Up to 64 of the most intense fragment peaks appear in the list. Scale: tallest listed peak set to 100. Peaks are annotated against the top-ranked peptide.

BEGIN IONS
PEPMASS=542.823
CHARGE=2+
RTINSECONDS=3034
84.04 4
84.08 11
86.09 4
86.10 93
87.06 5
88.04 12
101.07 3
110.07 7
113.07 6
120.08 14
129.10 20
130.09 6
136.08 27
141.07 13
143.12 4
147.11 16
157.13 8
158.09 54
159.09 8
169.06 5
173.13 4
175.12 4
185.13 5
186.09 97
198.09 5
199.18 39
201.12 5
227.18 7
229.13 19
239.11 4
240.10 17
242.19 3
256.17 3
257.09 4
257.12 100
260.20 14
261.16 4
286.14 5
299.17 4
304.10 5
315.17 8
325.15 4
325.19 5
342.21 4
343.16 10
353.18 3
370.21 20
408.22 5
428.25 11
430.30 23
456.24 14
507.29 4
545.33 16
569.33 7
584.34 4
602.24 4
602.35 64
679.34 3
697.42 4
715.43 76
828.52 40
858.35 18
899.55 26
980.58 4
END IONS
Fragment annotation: 257.12 b(3)+, 186.09 b(2)+, 86.10 immonium L/I, 715.43 y(7)+, 602.35 y(6)+, 158.09 a(2)+, 828.52 y(8)+, 199.18 internal II-CO, 899.55 y(9)+, 430.30 y(4)+, 370.21 b(4)+, 129.10 y(1)-H2O+, 229.13 a(3)+, 240.10 b(3)-NH3+, 545.33 y(5)+, 147.11 y(1)+, 260.20 y(2)+, 84.08 immonium K-NH3, 343.16 internal IGN[+0.9840]G, 157.13 internal AI-CO, 227.18 internal II, 130.09 y(1)-NH3+, 185.13 internal AI, 87.06 a(1)+, 286.14 internal IGN[+0.9840], 169.06 b(2)-NH3+, 342.21 a(4)+, 239.11 b(3)-H2O+, 353.18 b(4)-NH3+, 242.19 y(2)-H2O+, 256.17 internal AAI
Proposed peptides:
* NAAIIGN[+0.9840]GILK (99%)
Theoretical neutral mass: 1083.6288 Da | Bonds covered: 8 of 10 | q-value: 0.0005 | Order not fixed by the main ion series: N1-A2, G8-I9

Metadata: The sample under study is from Maribacter sp. MAR_2009_72. Experimental condition: strain: MAR_2009_72 (DSM 29384); material: cells; medium: HaHa_100V with 0.3 g/L casamino acids; treatment: galactose; dose: 2 g/L; time: harvest at OD600 0.25. Protease: trypsin. The mass spectrometer used was Q Exactive HF, with HCD as the fragmentation method.